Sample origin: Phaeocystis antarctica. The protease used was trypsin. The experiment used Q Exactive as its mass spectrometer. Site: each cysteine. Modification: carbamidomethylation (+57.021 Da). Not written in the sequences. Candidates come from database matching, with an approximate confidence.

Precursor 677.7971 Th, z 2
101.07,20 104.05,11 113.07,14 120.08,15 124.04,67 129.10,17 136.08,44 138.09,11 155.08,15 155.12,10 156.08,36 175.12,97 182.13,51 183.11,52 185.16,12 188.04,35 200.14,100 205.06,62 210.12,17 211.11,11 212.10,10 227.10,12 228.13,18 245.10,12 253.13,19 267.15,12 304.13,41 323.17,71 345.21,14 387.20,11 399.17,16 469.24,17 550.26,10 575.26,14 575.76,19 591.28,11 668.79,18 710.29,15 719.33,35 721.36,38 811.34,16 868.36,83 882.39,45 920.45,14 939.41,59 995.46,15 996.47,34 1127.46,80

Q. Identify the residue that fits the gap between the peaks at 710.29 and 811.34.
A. Taking the difference yields 101.05, in agreement with threonine (T), residue mass 101.05.

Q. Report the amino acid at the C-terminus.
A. R = arginine.

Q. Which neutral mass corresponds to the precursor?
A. Using (m/z − 1.00728) × 2, the mass is 1353.580 Da.

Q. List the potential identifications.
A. QVGMAGTCYPDR
Match confidence: near certain, 99%

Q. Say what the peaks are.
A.
101.07 → a1
104.05 → imm M
136.08 → imm Y
175.12 → y1
200.14 → a2
210.12 → b2-18
211.11 → b2-17
228.13 → b2
267.15 → b3-18
387.20 → y3
399.17 → b4-17
550.26 → y4
668.79 → precursor-18^2+
710.29 → y5
811.34 → y6
868.36 → y7
939.41 → y8
1127.46 → y10

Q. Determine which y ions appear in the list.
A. y1, y3, y4, y5, y6, y7, y8 and y10.

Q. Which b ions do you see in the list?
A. b2.

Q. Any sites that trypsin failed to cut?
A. None.

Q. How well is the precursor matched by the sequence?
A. A theoretical m/z of 677.7976 puts the error at -0.7 ppm.